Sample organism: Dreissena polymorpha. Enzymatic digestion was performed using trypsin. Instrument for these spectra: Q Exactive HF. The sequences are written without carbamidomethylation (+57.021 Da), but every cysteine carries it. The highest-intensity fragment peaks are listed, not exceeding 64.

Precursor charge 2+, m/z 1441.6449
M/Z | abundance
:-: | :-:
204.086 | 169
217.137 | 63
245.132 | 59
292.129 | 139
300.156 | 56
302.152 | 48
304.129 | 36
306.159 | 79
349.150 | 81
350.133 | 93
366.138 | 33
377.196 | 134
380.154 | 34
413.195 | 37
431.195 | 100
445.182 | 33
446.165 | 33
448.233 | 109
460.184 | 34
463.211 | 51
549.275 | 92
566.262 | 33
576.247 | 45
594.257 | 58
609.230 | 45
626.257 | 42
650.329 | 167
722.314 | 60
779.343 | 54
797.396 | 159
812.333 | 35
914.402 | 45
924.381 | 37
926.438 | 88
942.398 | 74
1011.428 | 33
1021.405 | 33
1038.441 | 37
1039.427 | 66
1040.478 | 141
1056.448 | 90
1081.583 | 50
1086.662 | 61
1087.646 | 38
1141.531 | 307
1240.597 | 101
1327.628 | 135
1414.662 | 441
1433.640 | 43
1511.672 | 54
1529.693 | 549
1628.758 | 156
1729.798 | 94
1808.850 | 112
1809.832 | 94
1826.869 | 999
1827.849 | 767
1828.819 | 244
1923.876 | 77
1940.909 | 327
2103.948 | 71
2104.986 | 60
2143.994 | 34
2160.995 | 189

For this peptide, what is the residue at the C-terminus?
Arginine [R].

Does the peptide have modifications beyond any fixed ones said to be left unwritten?
No, none to report.

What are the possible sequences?
MLGEYQGYNPTVDSSVTNEFTTAAMR
Certainty: highly likely
Also possible: none close

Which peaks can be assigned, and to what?
- 217.137: a2
- 245.132: b2
- 292.129: int. YQ
- 300.156: int. LGE
- 302.152: b3
- 306.159: y2
- 349.150: int. YQG
- 350.133: int. GEY
- 377.196: y3
- 431.195: b4
- 448.233: y4
- 549.275: y5
- 566.262: a5
- 576.247: b5-H2O
- 594.257: b5
- 650.329: y6
- 722.314: b6
- 779.343: b7
- 797.396: y7
- 914.402: a8
- 924.381: b8-H2O
- 926.438: y8
- 942.398: b8
- 1038.441: b9-H2O
- 1039.427: b9-NH3
- 1040.478: y9
- 1056.448: b9
- 1141.531: y10
- 1240.597: y11
- 1327.628: y12
- 1414.662: y13
- 1511.672: y14-H2O
- 1529.693: y14
- 1628.758: y15
- 1729.798: y16
- 1808.850: y17-H2O
- 1809.832: y17-NH3
- 1826.869: y17
- 1923.876: y18-NH3
- 1940.909: y18
- 2103.948: y19
- 2160.995: y20

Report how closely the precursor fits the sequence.
The deviation from the calculated m/z of 1441.6522 is -5.1 ppm.